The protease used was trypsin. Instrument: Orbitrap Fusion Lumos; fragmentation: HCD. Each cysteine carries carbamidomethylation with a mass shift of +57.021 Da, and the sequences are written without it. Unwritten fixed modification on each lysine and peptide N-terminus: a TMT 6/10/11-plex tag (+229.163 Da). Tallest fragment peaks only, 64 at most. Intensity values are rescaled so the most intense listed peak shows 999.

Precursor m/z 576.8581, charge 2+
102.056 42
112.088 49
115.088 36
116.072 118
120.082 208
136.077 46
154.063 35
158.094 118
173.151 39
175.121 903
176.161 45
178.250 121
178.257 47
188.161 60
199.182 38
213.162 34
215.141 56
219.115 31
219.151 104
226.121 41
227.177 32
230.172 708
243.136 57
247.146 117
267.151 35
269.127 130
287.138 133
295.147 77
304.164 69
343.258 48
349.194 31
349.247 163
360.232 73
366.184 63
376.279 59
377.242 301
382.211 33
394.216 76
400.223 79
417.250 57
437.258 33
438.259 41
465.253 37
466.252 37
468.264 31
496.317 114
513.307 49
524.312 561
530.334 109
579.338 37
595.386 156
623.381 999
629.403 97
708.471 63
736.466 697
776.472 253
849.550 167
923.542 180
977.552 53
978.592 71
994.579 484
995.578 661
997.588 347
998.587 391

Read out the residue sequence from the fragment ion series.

The 2+ precursor at m/z 576.8581 corresponds to a neutral mass of 1151.702 Da.

y ions, from the C-terminus, starting at water plus a proton (19.018):
y1 175.121: +156.103 = R
y2 304.164: +129.043 = E
y3 417.250: +113.086 = L/I
y4 530.334: +113.084 = L/I
y5 629.403: +99.069 = V
y6 776.472: +147.069 = F
Remainder from the last y ion to MH+: 376.24 = F with the terminal +229.16

The b series is read from the N-terminus and starts from a proton (1.007):
b1 377.242: +376.235 = F with the terminal +229.16
b2 524.312: +147.070 = F
b3 623.381: +99.069 = V
b4 736.466: +113.085 = L/I
b5 849.550: +113.084 = L/I
b6 978.592: +129.042 = E
From: last b ion; to: whole peptide (MH+ - H2O); difference: 156.11 = R

So the match is FFVIIER, and its mass works out to 1151.691 Da. Note that the steps do not separate L from I.

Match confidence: secure
Peak annotations: 102.056 imm(E) | 112.088 imm(R-NH3) | 120.082 imm(F) | 158.094 y1-NH3 | 175.121 y1 | 199.182 int II-CO | 213.162 int VI | 215.141 int IE-CO | 219.151 int FV-CO | 227.177 int II | 230.172 tag ion | 243.136 int IE | 247.146 int FV | 287.138 y2-NH3 | 304.164 y2 | 349.247 a1 | 360.232 int FVI | 377.242 b1 | 400.223 y3-NH3 | 417.250 y3 | 496.317 a2 | 513.307 y4-NH3 | 524.312 b2 | 530.334 y4 | 595.386 a3 | 623.381 b3 | 629.403 y5 | 708.471 a4 | 736.466 b4 | 776.472 y6 | 849.550 b5 | 978.592 b6